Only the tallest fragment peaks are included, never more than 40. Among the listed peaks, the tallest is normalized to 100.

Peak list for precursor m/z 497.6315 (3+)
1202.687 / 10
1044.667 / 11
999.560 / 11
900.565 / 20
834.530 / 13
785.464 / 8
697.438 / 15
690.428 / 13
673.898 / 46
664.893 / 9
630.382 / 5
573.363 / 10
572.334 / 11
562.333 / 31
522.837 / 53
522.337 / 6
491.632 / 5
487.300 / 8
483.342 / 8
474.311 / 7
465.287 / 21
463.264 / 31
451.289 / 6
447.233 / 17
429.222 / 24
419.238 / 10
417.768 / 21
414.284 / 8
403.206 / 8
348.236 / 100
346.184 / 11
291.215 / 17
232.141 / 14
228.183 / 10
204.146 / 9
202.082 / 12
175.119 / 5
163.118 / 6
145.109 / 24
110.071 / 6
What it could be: {"[+144.1021]-SNTPIK[+144.1021]VDGK[+144.1021]": "probable, 90%"}
Share of listed intensity explained: 72% | Bond coverage: 9 of 9 | Observed mass: 1489.873 Da
Matched peaks: {"y2+": 348.236, "y7++": 522.837, "y3+": 463.264, "y4+": 562.333, "b3-H2O+": 429.222, "tag ion": 145.109, "y5++": 417.768, "b6++": 465.287, "b3+": 447.233, "y1+": 291.215, "int(PIK[+144.1021]VD)": 697.438, "b1+": 232.141, "y5+": 834.530, "b2+": 346.184, "y7+": 1044.667, "b8++": 572.334, "a3+": 419.238, "y8++": 573.363, "a1+": 204.146, "int(PIK[+144.1021])": 483.342, "int(K[+144.1021]VD)": 487.300, "y6++": 474.311, "parent-H2O+++": 491.632, "y9++": 630.382}

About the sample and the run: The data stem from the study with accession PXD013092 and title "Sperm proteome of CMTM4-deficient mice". This sample is of Mus musculus origin. Sample conditions: material: sperm; itraq mix: Cmtm4 knockout and wild type. The proteins had been digested by trypsin. The instrument used was Q Exactive.